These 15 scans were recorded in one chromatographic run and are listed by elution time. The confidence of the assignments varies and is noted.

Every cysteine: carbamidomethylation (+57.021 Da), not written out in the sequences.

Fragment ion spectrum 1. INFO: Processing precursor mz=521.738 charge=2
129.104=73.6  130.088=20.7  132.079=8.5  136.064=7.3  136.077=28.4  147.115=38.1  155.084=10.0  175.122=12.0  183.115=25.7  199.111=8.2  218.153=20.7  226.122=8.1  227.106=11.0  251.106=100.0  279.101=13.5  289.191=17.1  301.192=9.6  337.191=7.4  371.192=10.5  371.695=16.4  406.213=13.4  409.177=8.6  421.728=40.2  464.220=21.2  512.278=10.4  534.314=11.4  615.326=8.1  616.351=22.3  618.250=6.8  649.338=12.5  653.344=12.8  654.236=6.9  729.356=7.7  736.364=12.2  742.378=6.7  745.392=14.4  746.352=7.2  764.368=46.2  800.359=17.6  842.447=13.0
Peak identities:
y6 800.359
y6-CH4SO 736.364
y1 175.122
Rank 1: NQM(+15.99)TTFER [85%]
Intensity explained: 6%
Backbone bonds with an ion: 2 of 7
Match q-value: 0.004

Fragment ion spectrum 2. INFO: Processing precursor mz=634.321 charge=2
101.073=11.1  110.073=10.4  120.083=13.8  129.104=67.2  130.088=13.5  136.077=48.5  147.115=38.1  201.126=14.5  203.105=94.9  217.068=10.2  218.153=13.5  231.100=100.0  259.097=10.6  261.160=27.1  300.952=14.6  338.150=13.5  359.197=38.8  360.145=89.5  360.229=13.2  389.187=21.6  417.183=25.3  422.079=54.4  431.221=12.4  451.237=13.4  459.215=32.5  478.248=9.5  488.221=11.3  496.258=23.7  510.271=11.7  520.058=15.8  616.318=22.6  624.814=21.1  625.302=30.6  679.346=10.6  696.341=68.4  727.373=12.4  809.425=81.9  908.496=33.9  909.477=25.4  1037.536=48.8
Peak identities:
b2 231.100
a2 203.105
b3 360.145
y7 809.425
y6 696.341
y1-H2O 129.104
y9 1037.536
y3 359.197
y1 147.115
y8 908.496
b4 459.215
y5 625.302
y4 496.258
y1-NH3 130.088
AEH internal 338.150
IAEH internal 451.237
a4 431.221
y9-H2O 2+ 510.271
EE internal 259.097
H immonium 110.073
y4-H2O 478.248
Rank 1: TEEVIAEHPDK [99%]
Intensity explained: 69%
Backbone bonds with an ion: 8 of 10
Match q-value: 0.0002

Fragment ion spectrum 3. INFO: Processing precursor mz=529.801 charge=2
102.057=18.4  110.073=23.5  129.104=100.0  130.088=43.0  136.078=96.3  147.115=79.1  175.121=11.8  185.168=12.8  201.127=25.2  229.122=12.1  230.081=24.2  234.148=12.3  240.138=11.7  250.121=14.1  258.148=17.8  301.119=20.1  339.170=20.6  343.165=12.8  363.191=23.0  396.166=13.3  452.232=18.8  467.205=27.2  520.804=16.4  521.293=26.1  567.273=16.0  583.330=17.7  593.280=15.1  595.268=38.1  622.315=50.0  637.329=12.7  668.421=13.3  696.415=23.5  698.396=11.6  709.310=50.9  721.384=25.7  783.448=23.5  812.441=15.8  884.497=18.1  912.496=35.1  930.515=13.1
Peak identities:
y1-H2O 129.104
y1 147.115
y1-NH3 130.088
b8 912.496
precursor-NH3 2+ 521.293
b6 696.415
b7 783.448
y3 363.191
E immonium 102.057
a8 884.497
y2-H2O 258.148
b5 583.330
precursor-H2O 2+ 520.804
a6 668.421
b4-NH3 2+ 240.138
Rank 1: RLPESISEK [90%]
Intensity explained: 44%
Backbone bonds with an ion: 4 of 8
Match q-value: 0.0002

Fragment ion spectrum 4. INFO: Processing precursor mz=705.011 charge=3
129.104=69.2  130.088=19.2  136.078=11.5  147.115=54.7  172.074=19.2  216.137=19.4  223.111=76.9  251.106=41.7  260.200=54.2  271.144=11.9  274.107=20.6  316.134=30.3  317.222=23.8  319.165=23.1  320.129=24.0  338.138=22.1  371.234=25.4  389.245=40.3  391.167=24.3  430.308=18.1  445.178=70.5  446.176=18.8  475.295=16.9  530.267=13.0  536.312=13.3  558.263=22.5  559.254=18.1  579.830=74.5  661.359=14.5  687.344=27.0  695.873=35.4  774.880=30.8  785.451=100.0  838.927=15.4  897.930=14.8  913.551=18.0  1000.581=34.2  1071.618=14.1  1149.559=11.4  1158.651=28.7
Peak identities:
y1-H2O 129.104
y1 147.115
y14 2+ 774.880
y3 319.165
b3 274.107
y1-NH3 130.088
y15 2+ 838.927
b16 2+ 897.930
Y immonium 136.078
Rank 1: SGEYKDIMSQSRPVTDGDK [90%]
Intensity explained: 21%
Backbone bonds with an ion: 5 of 18
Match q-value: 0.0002
Likely interfering peptide: SYSASKPEELGIK [z=2] - b2 251.106, y2 260.200, y3 317.222, b3 338.138, y4 430.308, y7 785.451, y8 913.551, y9 1000.581, y10 1071.618, b11 1149.559, y11 1158.651

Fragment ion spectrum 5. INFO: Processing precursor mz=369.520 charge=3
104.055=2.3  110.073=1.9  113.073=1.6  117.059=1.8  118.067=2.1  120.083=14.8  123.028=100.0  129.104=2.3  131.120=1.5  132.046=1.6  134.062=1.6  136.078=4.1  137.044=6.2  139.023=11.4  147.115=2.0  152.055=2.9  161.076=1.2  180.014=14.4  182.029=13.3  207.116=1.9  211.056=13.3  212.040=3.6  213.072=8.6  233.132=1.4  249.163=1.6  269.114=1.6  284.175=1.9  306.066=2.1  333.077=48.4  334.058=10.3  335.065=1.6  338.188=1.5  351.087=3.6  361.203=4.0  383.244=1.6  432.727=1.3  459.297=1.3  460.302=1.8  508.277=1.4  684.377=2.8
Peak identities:
F immonium 120.083
y6 684.377
M immonium 104.055
y1 147.115
a2 207.116
y2 284.175
H immonium 110.073
y3 383.244
Rank 1: FSGMDSVVHK [90%]
Intensity explained: 10%
Backbone bonds with an ion: 4 of 9
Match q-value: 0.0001

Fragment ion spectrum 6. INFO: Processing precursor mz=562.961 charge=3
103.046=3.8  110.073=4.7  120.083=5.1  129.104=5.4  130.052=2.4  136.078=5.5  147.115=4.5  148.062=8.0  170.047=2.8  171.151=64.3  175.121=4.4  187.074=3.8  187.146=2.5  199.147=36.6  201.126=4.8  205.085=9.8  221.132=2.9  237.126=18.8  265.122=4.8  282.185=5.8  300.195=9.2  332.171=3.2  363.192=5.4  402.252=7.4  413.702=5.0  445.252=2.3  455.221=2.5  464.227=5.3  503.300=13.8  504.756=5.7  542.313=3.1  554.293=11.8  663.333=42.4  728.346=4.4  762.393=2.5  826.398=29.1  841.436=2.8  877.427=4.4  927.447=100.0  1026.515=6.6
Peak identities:
Y immonium 136.078
H immonium 110.073
y1 147.115
Rank 1: HLDNQYKDEVNALK [60%]

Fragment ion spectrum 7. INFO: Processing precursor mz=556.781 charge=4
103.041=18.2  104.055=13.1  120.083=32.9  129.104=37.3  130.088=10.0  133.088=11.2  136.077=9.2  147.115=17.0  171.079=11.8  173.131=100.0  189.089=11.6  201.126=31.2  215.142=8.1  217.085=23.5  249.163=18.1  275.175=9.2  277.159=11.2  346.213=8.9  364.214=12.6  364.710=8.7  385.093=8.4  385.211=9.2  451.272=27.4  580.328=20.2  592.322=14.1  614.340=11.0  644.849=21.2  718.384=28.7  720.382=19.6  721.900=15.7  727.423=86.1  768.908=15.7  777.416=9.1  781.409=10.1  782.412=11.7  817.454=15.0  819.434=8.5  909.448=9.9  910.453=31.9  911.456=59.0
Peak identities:
y1-H2O 129.104
F immonium 120.083
y13 2+ 718.384
b2 217.085
y12 2+ 644.849
y11 2+ 580.328
y1 147.115
y14 2+ 768.908
a2 189.089
y1-NH3 130.088
y15 2+ 819.434
Rank 1: TDANGQTTFEGLALKDGDKDK [90%]
Intensity explained: 27%
Backbone bonds with an ion: 7 of 20
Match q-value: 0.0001
Likely interfering peptide: KTSQITSAMQM(+15.99)VAGAK [z=3] - y3 275.175, y4 346.213, y6 592.322, y7 720.382, b8 817.454

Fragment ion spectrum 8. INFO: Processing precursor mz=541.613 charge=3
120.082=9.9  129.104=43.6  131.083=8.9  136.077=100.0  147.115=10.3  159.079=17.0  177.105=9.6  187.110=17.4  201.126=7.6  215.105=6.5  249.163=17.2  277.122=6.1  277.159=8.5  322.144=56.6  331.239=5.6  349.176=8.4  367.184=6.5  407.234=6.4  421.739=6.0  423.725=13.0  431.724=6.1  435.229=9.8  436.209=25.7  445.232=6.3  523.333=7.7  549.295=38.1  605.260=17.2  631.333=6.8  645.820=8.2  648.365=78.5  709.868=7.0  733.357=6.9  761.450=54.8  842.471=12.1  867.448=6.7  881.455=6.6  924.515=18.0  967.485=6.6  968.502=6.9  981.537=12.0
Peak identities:
y5 605.260
y7 2+ 423.725
F immonium 120.082
a2 177.105
y11 2+ 645.820
y12 2+ 709.868
y6 733.357
y6 2+ 367.184
Rank 1: GFKDLTDIKDDAER [90%]
Intensity explained: 11%
Backbone bonds with an ion: 5 of 13
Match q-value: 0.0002
Likely interfering peptide: TGYIVISSDK [z=2] - y1 147.115, b2 159.079, b3 322.144, y3 349.176, b4 435.229, y4 436.209, y5 549.295, y6 648.365, y7 761.450, y8 924.515, y9 981.537

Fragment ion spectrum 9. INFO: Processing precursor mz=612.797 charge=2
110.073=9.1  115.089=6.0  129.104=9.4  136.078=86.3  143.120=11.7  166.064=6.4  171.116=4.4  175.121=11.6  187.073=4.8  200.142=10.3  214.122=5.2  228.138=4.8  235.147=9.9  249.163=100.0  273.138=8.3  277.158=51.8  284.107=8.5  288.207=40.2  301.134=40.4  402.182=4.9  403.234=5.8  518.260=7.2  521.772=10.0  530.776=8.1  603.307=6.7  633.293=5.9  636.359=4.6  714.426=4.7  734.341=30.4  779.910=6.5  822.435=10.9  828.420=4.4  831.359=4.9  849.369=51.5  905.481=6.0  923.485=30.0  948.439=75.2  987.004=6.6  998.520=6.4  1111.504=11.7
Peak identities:
a2 249.163
Y immonium 136.078
y8 948.439
b2 277.158
y7 849.369
y2 288.207
y6 734.341
y9 1111.504
y1 175.121
y4 518.260
y5 633.293
y3 403.234
y7-H2O 831.359
Rank 1: LYVDTDDDIR [99%]
Intensity explained: 66%
Backbone bonds with an ion: 9 of 9
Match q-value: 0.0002

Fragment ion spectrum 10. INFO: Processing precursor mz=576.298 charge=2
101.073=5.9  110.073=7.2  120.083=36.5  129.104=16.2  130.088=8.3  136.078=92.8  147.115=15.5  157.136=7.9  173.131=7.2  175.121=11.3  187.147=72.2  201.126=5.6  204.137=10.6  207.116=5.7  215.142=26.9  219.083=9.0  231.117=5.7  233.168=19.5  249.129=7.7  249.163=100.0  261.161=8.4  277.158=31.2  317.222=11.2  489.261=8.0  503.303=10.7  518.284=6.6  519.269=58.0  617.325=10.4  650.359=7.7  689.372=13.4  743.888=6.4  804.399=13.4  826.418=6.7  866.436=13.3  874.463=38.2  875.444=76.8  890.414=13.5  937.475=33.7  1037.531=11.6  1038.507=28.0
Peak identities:
a2 249.163
Y immonium 136.078
y8 875.444
b2 277.158
y9 1038.507
y1-H2O 129.104
y1 147.115
y6 689.372
y7 804.399
y3 317.222
y4 503.303
y2 204.137
y1-NH3 130.088
Rank 1: IYADGEWLGK [99%]
Intensity explained: 49%
Backbone bonds with an ion: 8 of 9
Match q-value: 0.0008

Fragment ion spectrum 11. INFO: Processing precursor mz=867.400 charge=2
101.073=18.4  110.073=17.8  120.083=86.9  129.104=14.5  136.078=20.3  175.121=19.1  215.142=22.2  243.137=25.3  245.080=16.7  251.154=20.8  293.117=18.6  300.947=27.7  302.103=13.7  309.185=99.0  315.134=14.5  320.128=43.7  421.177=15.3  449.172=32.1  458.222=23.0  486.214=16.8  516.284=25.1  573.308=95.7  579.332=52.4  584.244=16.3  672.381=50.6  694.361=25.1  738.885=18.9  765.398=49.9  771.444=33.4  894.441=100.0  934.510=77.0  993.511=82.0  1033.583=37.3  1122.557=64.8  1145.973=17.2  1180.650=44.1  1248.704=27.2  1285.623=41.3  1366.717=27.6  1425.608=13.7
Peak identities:
y8 894.441
F immonium 120.083
y9 993.511
y10 1122.557
y5 579.332
y7 765.398
b3 320.128
y11 1285.623
b4 449.172
y6 694.361
Y immonium 136.078
y1 175.121
EY internal 293.117
DE internal 245.080
a4 421.177
GDE internal 302.103
Rank 1: FGDEYEVEADGYLAR [99%]
Intensity explained: 47%
Backbone bonds with an ion: 9 of 14
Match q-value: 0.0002

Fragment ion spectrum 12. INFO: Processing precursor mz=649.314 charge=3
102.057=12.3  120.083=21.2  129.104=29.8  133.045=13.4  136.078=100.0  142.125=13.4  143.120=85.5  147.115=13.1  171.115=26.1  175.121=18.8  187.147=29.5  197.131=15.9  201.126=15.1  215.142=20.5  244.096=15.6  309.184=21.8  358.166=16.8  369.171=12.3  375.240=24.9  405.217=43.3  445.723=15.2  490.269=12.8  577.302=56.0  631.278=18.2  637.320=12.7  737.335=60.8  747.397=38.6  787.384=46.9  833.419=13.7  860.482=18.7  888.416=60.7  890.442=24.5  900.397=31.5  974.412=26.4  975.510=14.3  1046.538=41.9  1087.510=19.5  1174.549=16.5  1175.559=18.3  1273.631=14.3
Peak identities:
Y immonium 136.078
a2 143.120
y6 737.335
y15 2+ 888.416
y5 577.302
y13 2+ 787.384
b10 1046.538
y7 900.397
b2 171.115
y3 375.240
F immonium 120.083
y1 175.121
LS internal 201.126
b9 975.510
C(cam) immonium 133.045
y4 490.269
y6 2+ 369.171
Rank 1: GLSDIRFDAAYCSDLSR [99%]
Intensity explained: 58%
Backbone bonds with an ion: 9 of 16
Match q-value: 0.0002

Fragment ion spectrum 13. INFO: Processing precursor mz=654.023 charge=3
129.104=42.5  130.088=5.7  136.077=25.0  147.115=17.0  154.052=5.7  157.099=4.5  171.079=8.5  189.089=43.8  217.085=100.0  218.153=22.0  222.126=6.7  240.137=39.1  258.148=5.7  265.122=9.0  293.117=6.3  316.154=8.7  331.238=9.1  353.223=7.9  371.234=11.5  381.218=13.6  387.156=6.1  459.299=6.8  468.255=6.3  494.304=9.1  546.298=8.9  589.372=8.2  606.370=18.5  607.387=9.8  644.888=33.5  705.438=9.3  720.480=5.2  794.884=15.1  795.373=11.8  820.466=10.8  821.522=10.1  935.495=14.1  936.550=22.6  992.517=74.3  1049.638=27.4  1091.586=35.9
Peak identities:
y1 147.115
y3-H2O 371.234
y1-NH3 130.088
Rank 1: KPISDVDIATSAFPEEIK [60%]

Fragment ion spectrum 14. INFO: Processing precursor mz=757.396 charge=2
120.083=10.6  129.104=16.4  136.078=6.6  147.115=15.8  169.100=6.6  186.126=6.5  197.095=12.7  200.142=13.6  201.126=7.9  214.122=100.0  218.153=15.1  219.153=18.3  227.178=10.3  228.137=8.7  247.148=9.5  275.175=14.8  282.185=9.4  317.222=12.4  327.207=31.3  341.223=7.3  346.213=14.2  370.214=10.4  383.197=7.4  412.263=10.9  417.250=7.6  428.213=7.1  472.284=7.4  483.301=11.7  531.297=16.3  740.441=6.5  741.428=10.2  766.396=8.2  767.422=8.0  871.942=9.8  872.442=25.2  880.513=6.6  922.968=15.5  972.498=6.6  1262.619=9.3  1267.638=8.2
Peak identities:
a2 219.153
F immonium 120.083
b2 247.148
y10 1267.638
y6 767.422
y7 880.513
Rank 1: VFEEELNDLHLR [90%]
Intensity explained: 11%
Backbone bonds with an ion: 3 of 11
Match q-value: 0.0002

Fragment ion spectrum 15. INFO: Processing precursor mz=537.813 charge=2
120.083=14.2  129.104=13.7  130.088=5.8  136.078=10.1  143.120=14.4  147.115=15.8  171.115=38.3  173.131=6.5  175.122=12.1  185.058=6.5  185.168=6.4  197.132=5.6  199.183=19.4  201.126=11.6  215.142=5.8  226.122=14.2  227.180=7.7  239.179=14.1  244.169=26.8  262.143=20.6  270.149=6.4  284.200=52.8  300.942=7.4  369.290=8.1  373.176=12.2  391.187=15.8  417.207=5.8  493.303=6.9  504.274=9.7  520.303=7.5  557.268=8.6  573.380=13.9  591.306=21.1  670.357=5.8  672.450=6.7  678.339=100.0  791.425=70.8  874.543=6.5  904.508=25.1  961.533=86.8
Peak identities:
y6 678.339
y9 961.533
y7 791.425
b3 284.200
b2 171.115
y8 904.508
y5 591.306
y2 262.143
LL-CO internal 199.183
y1 147.115
y3 391.187
a2 143.120
y1-H2O 129.104
y3-H2O 373.176
LS internal 201.126
y4 504.274
LL internal 227.180
LS-CO internal 173.131
y1-NH3 130.088
SSIE internal 417.207
Rank 1: IGLLSSIEDK [99%]
Intensity explained: 74%
Backbone bonds with an ion: 9 of 9
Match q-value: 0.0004

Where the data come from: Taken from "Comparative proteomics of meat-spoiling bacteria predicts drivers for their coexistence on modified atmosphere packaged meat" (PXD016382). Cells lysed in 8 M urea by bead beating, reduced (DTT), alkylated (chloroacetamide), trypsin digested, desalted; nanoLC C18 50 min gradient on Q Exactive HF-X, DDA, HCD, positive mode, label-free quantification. The sample: material: bacterial cells; medium: meat simulation medium; time: exponential growth phase. Cleaved with trypsin. MS2 spectra: HCD, acquired on Q Exactive HF-X.